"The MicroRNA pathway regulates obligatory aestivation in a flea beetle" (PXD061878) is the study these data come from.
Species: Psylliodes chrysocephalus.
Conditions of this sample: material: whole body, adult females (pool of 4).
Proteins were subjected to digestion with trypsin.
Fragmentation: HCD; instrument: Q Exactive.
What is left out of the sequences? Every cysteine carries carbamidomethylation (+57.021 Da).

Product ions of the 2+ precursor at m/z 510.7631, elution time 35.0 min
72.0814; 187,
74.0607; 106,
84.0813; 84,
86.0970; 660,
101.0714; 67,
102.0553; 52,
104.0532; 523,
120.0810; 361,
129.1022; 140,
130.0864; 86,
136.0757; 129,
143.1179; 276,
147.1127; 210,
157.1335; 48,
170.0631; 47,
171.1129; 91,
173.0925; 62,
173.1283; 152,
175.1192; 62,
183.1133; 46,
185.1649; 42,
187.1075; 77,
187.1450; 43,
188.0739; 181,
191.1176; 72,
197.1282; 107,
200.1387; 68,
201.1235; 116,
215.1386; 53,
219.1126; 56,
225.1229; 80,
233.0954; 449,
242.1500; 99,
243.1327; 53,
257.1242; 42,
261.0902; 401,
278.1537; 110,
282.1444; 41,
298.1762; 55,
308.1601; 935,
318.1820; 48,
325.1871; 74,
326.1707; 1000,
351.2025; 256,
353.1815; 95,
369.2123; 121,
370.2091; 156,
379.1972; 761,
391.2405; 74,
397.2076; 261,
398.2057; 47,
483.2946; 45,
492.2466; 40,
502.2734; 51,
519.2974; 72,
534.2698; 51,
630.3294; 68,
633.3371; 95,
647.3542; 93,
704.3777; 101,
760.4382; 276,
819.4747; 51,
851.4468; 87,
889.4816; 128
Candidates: {"MELQQIMK": 0.99}
Modifications: none
Formula: C43H77N11O13S2
Protein match: glutamine--fructose-6-phosphate transaminase (isomerizing) (PSYICH_LOCUS6960, A0A9P0CR96)
Neutral mass: 1019.512 Da
Residues the ladder does not order: none
Annotation: y1 147.1127; y2 278.1537; y3 391.2405; y4 519.2974; y5 647.3542; y6 760.4382; y7 889.4816; b2 261.0902; y1-18 129.1022; y1-17 130.0864; y4-17 502.2734; y5-17 630.3294; a2 233.0954; int. LQQ 370.2091; int. LQQI 483.2946; immonium K-17 84.0813; immonium L/I 86.0970; immonium Q 101.0714; immonium E 102.0553; immonium M 104.0532